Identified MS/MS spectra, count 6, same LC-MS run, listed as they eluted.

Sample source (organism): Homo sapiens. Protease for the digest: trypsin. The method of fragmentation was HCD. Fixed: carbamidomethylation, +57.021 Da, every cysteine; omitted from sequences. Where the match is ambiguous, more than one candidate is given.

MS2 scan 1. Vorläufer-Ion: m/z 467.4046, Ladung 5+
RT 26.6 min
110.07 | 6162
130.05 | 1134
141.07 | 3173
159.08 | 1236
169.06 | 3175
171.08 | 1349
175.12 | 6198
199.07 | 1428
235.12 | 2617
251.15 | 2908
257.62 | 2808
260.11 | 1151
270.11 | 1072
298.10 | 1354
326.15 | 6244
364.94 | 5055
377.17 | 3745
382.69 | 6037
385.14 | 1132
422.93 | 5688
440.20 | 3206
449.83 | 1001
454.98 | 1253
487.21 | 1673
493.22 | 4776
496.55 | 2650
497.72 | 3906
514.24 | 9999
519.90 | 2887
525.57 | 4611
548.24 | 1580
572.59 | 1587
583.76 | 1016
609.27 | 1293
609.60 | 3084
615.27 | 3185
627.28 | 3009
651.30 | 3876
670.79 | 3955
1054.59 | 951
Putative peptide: EGESPTASPHSSATDDLHHSDR (confidence 99%)
Matched intensity: 68%
Taxon: Homo sapiens
Order taken from the database: E1-S8, S20-D21
Peak annotations:
immonium H: 110.07
a2: 159.08
b2-H2O: 169.06
y1: 175.12
internal PH: 235.12
internal LH: 251.15
y4²⁺: 257.62
b3-H2O: 298.10
y5²⁺: 326.15
y3: 377.17
y6²⁺: 382.69
b4-H2O: 385.14
y7²⁺: 440.20
y13³⁺: 493.22
y8²⁺: 497.72
y4: 514.24
y14³⁺: 525.57
y9²⁺: 548.24
y10²⁺: 583.76
y11²⁺: 627.28
y5: 651.30
y12²⁺: 670.79

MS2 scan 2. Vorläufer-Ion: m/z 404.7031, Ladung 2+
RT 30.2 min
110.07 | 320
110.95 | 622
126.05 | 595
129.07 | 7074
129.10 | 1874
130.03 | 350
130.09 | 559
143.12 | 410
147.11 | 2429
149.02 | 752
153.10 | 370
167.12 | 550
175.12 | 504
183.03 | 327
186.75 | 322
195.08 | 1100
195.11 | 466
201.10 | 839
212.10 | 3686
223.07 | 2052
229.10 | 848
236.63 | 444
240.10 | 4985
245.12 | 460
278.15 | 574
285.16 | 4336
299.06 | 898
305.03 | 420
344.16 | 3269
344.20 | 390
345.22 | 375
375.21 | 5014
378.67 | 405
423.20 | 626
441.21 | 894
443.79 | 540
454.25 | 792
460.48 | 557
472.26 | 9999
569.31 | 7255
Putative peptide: (-17.03)-QQPPPMK (confidence 99%)
Matched intensity: 66%
Taxon: Homo sapiens
Order taken from the database: Q1-Q2
Peak annotations:
y1-H2O: 129.10
y1-NH3: 130.09
y1: 147.11
internal PP-CO: 167.12
internal PP: 195.11
internal PM-CO: 201.10
a2: 212.10
internal PM: 229.10
y4²⁺: 236.63
b2: 240.10
y2: 278.15
y5²⁺: 285.16
y3: 375.21
internal PPPM: 423.20
y4-H2O: 454.25
y4: 472.26
y5: 569.31

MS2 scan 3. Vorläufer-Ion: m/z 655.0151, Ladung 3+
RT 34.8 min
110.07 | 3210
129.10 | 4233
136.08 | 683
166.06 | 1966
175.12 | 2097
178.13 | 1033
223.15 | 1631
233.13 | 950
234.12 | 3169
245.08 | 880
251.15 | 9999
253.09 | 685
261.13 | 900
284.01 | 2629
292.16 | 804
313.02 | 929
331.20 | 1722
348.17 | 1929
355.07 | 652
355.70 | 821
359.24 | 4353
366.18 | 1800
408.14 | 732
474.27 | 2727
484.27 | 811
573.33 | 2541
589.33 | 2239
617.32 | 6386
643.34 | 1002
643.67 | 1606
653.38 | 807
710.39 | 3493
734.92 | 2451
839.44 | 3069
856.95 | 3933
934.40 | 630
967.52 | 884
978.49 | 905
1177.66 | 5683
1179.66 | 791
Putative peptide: LHDEYKPLKEHVDALR (confidence 99%)
Matched intensity: 75%
Taxon: Homo sapiens
Order taken from the database: P7-L8, A14-L15
Peak annotations:
immonium H: 110.07
immonium Y: 136.08
y1: 175.12
a2: 223.15
internal DE: 245.08
b2: 251.15
internal HD: 253.09
internal YK: 292.16
b3-H2O: 348.17
y6²⁺: 355.70
y3: 359.24
b3: 366.18
internal DEY: 408.14
y4: 474.27
y8²⁺: 484.27
y5: 573.33
y10²⁺: 589.33
y15³⁺: 617.32
y11²⁺: 653.38
y6: 710.39
y12²⁺: 734.92
y7: 839.44
y14²⁺: 856.95
y8: 967.52
b8-H2O: 978.49
y10: 1177.66

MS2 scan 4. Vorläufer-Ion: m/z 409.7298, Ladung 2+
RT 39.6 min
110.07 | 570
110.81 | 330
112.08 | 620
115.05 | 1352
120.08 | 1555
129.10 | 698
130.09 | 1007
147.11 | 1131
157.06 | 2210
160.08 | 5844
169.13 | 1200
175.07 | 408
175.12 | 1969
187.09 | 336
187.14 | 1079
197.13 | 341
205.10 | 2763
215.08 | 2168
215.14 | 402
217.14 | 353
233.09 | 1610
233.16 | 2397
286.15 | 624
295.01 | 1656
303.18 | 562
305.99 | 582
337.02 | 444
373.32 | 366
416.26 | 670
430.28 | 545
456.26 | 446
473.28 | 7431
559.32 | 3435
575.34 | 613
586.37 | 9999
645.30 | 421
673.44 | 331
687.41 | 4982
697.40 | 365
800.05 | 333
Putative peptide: MTLGLQR (confidence 99%)
Matched intensity: 55%
Taxon: Homo sapiens
Order taken from the database: none
Peak annotations:
y1: 175.12
internal TL-CO: 187.14
internal TL-H2O: 197.13
a2: 205.10
b2-H2O: 215.08
internal TL: 215.14
b2: 233.09
y2-NH3: 286.15
y2: 303.18
y3: 416.26
y4-NH3: 456.26
y4: 473.28
y5: 586.37
y6: 687.41

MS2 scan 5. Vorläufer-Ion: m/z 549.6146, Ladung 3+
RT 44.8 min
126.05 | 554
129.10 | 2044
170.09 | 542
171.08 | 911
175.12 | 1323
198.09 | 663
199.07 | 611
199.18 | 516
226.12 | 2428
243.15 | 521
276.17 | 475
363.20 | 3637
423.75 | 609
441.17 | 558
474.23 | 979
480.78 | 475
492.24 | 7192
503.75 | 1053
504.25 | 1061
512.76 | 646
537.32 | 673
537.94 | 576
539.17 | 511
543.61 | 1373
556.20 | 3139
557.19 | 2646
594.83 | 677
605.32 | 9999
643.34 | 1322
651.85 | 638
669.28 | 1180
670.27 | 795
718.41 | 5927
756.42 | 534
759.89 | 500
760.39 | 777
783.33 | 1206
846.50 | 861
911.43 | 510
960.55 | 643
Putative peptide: QSENDLNKLLESTR (confidence 99%)
Matched intensity: 80%
Taxon: Homo sapiens
Order taken from the database: S2-E3
Peak annotations:
y1: 175.12
b2-H2O: 198.09
b2-NH3: 199.07
y2: 276.17
y3: 363.20
y7²⁺: 423.75
b4-H2O: 441.17
y4-H2O: 474.23
y8²⁺: 480.78
y4: 492.24
b9-H2O²⁺: 512.76
y9²⁺: 537.32
prec-H2O³⁺: 543.61
b5-H2O: 556.20
b5-NH3: 557.19
y10²⁺: 594.83
y5: 605.32
y11-NH3²⁺: 643.34
y11²⁺: 651.85
b6-H2O: 669.28
y6: 718.41
y13²⁺: 759.89
y13²⁺+i: 760.39
b7-H2O: 783.33
y7: 846.50
b8-H2O: 911.43
y8: 960.55

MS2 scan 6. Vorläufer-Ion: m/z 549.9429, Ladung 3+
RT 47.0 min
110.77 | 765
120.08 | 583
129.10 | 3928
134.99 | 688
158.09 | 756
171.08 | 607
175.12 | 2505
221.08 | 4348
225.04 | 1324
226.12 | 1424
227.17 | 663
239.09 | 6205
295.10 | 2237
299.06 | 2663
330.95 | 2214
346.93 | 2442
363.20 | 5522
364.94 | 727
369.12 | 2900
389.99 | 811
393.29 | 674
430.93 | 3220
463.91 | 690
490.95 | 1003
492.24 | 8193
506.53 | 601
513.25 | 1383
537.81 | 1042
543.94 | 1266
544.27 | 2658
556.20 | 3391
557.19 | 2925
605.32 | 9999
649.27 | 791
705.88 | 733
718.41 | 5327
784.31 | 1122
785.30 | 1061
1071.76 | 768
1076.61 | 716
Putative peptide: QSENDLN(+0.98)KLLESTR (confidence 90%)
Matched intensity: 53%
Taxon: Homo sapiens
Order taken from the database: Q1-D5, L6-K8, S12-T13
Peak annotations:
y1-NH3: 158.09
y1: 175.12
internal LL: 227.17
y3: 363.20
y4: 492.24
b9-H2O²⁺: 513.25
y9²⁺: 537.81
prec-H2O³⁺: 543.94
prec-NH3³⁺: 544.27
b5-H2O: 556.20
b5-NH3: 557.19
y5: 605.32
y6: 718.41
b7-H2O: 784.31
b7-NH3: 785.30